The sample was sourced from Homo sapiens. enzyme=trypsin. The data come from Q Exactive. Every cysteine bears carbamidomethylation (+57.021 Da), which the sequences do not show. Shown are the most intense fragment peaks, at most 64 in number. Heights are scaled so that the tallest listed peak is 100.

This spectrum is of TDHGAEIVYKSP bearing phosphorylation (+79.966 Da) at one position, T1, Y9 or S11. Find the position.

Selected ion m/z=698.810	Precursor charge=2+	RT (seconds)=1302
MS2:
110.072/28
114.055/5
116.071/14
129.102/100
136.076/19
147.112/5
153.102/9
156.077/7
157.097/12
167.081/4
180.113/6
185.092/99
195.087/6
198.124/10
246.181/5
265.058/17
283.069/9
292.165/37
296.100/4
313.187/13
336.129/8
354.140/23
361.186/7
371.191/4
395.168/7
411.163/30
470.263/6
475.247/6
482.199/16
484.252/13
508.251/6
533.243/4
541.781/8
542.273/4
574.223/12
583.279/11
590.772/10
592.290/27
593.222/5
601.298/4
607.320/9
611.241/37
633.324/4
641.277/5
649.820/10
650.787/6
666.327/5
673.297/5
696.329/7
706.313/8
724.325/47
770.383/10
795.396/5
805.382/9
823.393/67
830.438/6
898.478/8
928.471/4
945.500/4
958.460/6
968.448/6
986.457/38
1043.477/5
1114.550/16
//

Looking at y2 at 283.069 and b10 at 1114.550, the match is with S11, not with Y9. Ion evidence (b7 at 724.325, b8 at 823.393 and b9 at 986.457) fits S11, not T1. The location is S11: TDHGAEIVYKS[Phospho]P.

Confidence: 99%
Fragment matches:
116.07 y1
283.07 y2
574.22 y4
673.30 y5
1043.48 y9
590.77 y10^2
354.14 b3
411.16 b4
482.20 b5
611.24 b6
724.33 b7
823.39 b8
986.46 b9
1114.55 b10
641.28 b11^2
185.09 y2-98
265.06 y2-18
313.19 y3-98
945.50 y9-98
541.78 y10-98^2
336.13 b3-18
706.31 b7-18
805.38 b8-18
968.45 b9-18
592.29 b11-98^2
696.33 a7
795.40 a8
958.46 a9
649.82 p-98^2
195.09 internal HG
292.17 internal YK
296.10 internal KS[Phospho]
371.19 internal GAEI
395.17 internal HGAE
110.07 immonium H
136.08 immonium Y